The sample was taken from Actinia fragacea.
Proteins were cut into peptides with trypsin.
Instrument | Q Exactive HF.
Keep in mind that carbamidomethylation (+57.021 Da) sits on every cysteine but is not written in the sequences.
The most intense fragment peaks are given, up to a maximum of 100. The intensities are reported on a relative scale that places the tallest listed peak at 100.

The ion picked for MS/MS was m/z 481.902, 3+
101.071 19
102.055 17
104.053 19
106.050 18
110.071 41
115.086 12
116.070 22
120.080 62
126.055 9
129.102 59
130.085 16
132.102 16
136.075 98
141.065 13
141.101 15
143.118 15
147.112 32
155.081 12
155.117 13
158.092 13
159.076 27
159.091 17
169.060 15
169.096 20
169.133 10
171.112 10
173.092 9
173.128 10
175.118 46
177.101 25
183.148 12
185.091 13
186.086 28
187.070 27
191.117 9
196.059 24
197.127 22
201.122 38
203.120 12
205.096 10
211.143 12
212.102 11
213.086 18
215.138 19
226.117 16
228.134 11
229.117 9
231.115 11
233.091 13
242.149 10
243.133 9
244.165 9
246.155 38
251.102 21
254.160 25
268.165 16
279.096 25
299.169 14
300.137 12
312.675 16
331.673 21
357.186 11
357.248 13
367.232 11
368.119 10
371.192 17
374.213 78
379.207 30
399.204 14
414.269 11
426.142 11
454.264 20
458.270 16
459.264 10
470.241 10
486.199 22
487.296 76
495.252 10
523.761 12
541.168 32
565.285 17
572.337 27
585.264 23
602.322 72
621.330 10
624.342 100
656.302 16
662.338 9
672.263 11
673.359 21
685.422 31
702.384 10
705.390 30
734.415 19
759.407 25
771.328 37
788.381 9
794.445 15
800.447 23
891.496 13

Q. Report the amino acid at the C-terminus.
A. Arginine, written R.

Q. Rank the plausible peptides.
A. VPAMADADADLQAR (confident, 99%)

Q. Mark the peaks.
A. 175.118 -> y1; 246.155 -> y2; 374.213 -> y3; 487.296 -> y4; 602.322 -> y5; 673.359 -> y6; 788.381 -> y7; 197.127 -> b2; 268.165 -> b3; 399.204 -> b4; 470.241 -> b5; 585.264 -> b6; 656.302 -> b7; 771.328 -> b8; 158.092 -> y1-NH3; 357.186 -> y3-NH3; 169.133 -> a2; 300.137 -> internal-PAM; 486.199 -> internal-PAMAD; 101.071 -> imm. Q; 104.053 -> imm. M

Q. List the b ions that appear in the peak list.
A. b2, b3, b4, b5, b6, b7 and b8.

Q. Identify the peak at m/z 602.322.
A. m/z 602.322 is labelled y5, which refers to the last 5 residues (DLQAR), charge 1+.

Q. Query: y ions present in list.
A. y1, y2, y3, y4, y5, y6 and y7.